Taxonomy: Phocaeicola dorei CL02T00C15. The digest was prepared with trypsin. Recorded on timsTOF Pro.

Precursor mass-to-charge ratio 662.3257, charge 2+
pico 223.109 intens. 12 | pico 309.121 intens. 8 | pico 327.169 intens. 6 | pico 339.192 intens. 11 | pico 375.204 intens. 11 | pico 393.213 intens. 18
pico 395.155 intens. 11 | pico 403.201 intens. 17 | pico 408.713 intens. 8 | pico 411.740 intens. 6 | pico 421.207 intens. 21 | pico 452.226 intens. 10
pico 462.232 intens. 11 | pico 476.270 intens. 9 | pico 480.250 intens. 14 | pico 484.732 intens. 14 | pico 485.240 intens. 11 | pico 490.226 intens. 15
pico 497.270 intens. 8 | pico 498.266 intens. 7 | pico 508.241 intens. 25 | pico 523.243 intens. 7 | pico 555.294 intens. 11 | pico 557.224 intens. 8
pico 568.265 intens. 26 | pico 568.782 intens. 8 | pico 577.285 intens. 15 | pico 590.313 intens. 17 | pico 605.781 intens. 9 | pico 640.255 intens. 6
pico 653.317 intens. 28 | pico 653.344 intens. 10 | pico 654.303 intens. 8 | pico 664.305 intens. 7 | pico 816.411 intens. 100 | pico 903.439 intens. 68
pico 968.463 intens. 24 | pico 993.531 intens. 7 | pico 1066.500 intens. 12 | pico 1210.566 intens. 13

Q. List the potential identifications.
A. {"LGSYSPENSELK": "99%"}

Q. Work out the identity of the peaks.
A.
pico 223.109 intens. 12 n/a | pico 309.121 intens. 8 n/a | pico 327.169 intens. 6 n/a | pico 339.192 intens. 11 n/a | pico 375.204 intens. 11 n/a | pico 393.213 intens. 18 a4
pico 395.155 intens. 11 int(GSYS) | pico 403.201 intens. 17 b4-H2O | pico 408.713 intens. 8 y7^2 | pico 411.740 intens. 6 n/a | pico 421.207 intens. 21 b4 | pico 452.226 intens. 10 y8^2
pico 462.232 intens. 11 n/a | pico 476.270 intens. 9 y4 | pico 480.250 intens. 14 n/a | pico 484.732 intens. 14 n/a | pico 485.240 intens. 11 n/a | pico 490.226 intens. 15 b5-H2O
pico 497.270 intens. 8 n/a | pico 498.266 intens. 7 n/a | pico 508.241 intens. 25 b5 | pico 523.243 intens. 7 n/a | pico 555.294 intens. 11 n/a | pico 557.224 intens. 8 n/a
pico 568.265 intens. 26 y10-H2O^2 | pico 568.782 intens. 8 n/a | pico 577.285 intens. 15 n/a | pico 590.313 intens. 17 y5 | pico 605.781 intens. 9 y11^2 | pico 640.255 intens. 6 n/a
pico 653.317 intens. 28 prec-H2O^2 | pico 653.344 intens. 10 n/a | pico 654.303 intens. 8 n/a | pico 664.305 intens. 7 n/a | pico 816.411 intens. 100 y7 | pico 903.439 intens. 68 y8
pico 968.463 intens. 24 n/a | pico 993.531 intens. 7 n/a | pico 1066.500 intens. 12 y9 | pico 1210.566 intens. 13 y11

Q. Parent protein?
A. Uncharacterized protein (GKD17_03290, A0A858XIV2), residues 194 to 205 (shared; other genes: 4).